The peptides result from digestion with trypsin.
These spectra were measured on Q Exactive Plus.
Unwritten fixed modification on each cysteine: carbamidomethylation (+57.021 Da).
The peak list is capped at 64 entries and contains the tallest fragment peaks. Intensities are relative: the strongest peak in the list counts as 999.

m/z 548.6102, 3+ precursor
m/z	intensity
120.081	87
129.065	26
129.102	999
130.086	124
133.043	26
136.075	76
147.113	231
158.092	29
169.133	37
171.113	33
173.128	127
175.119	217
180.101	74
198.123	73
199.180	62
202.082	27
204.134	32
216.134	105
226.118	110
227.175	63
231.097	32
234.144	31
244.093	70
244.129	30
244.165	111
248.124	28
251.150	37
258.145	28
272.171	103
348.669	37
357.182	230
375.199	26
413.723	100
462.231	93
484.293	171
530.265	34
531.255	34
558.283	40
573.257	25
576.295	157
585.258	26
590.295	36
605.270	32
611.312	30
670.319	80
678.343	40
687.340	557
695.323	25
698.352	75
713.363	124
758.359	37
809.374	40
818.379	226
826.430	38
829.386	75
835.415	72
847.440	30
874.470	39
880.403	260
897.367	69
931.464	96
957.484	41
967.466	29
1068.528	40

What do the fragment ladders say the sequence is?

The precursor appears at m/z 548.6102 with charge 3+; its neutral mass is 1642.809 Da.

y ladder, read from the C-terminal end, beginning with water plus a proton (19.018):
y1 147.113: +128.095 = K
y3 375.199: +228.086 = possibly M + P, or N + N (order not shown)
y4 462.231: +87.032 = S
y5 590.295: +128.064 = Q
y6 687.340: +97.045 = P
y7 818.379: +131.039 = M
y8 931.464: +113.085 = L/I
y9 1068.528: +137.064 = H
Remainder from the last y ion to MH+: 575.29 = residues left unassigned

Series: b; read from: N-terminus; start: a proton (1.007):
b2 216.134: +215.127 = possibly K + S (order not shown)
b? 576.295: +360.161 = residues left unassigned
b? 713.363: +137.068 = H
b? 826.430: +113.067 = L/I
b? 957.484: +131.054 = M

The steps fix [215.127 Da][360.161 Da]HLMPQS[228.086 Da]K, where a mass stands for residues that they leave open. Read L as L or I.

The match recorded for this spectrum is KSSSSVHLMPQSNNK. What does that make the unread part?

- KS: calculated 215.127, observed 215.127
- SSSV: calculated 360.164, observed 360.161
- NN: calculated 228.086, observed 228.086
Its calculated mass is 1642.810 Da, and the precursor gives 1642.809.

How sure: firm
Annotation: 129.102: y1-H2O, 130.086: y1-NH3, 147.113: y1, 198.123: b2-H2O, 202.082: internal SN, 216.134: b2, 226.118: internal PQ, 244.129: y2-NH3, 251.150: internal HL, 348.669: b7-NH3++, 357.182: b7++, 375.199: y3, 413.723: b8++, 462.231: y4, 558.283: b6-H2O, 573.257: y5-NH3, 576.295: b6, 590.295: y5, 670.319: y6-NH3, 687.340: y6, 713.363: b7, 758.359: y14++, 818.379: y7, 826.430: b8, 931.464: y8, 957.484: b9, 1068.528: y9